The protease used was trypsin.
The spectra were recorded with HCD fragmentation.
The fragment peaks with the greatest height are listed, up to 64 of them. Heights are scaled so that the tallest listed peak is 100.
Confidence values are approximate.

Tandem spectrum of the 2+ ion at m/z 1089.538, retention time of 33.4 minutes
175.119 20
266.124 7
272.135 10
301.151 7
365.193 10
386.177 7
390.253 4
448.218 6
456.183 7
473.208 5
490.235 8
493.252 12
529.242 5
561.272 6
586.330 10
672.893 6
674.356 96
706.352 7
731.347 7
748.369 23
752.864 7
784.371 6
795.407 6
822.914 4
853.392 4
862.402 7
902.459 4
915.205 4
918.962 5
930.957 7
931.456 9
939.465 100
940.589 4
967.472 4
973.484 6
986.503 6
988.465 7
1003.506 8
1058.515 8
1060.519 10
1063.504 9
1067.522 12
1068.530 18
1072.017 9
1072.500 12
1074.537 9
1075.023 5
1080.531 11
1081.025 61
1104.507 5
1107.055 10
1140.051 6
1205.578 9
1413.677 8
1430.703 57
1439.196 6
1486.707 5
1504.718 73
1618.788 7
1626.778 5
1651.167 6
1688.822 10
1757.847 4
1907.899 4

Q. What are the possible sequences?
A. GKDFSGRPQMATLDIASNNR (very high)

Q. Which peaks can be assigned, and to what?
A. {"175.119": "y(1)", "272.135": "y(2)-17", "301.151": "b(3)", "386.177": "y(3)-17", "448.218": "b(4)", "473.208": "y(4)-17", "490.235": "y(4)", "529.242": "int(PQMAT)", "561.272": "y(5)", "674.356": "y(6)", "731.347": "b(7)-17", "748.369": "b(7)", "752.864": "b(14)^2+", "902.459": "y(8)", "930.957": "y(17)-17^2+", "931.456": "y(17)-17^2+ isotope", "939.465": "y(17)^2+", "973.484": "b(9)", "988.465": "y(18)-17^2+", "1003.506": "y(9)", "1074.537": "y(10)", "1080.531": "prec-18^2+", "1081.025": "prec-17^2+", "1104.507": "b(10)", "1205.578": "y(11)", "1413.677": "y(13)-17", "1430.703": "y(13)", "1486.707": "b(14)-18", "1504.718": "b(14)", "1626.778": "y(15)-17", "1688.822": "b(16)", "1757.847": "b(17)-18"}

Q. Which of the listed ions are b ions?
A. b3, b4, b7, b9, b10, b14 and b16.

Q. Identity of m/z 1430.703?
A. m/z: 1430.703 | Ion: y(13) | Description: the last 13 residues (PQMATLDIASNNR), charge 1+